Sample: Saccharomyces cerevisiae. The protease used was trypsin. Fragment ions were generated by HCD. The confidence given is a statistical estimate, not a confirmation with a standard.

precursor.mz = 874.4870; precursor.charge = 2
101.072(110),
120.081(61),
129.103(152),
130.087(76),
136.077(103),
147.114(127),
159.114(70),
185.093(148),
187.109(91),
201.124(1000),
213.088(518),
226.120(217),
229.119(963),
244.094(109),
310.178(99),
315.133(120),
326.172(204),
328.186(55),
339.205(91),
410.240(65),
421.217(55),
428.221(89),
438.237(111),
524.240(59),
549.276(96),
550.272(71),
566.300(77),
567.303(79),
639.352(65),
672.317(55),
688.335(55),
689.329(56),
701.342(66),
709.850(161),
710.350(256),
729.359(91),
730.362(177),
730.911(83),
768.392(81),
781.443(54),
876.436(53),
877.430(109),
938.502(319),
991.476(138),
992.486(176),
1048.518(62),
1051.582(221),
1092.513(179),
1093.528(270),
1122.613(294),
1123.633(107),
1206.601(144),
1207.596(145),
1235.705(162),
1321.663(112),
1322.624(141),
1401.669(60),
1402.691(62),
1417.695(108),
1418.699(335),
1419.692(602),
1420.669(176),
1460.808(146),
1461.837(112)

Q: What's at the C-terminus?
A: Arginine (R).

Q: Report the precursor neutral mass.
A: M = (m/z − 1.00728) × 2 = 1746.959 Da.

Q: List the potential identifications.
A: SVTPQLALGLETLYSR
Chance of being right: 99%

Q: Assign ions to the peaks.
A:
101.072  imm. Q
136.077  imm. Y
159.114  a2
187.109  b2
639.352  y5
730.911  y13++
768.392  y6
781.443  y14++
938.502  y8
1051.582  y9
1122.613  y10
1235.705  y11
1460.808  y13

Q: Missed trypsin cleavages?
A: Zero.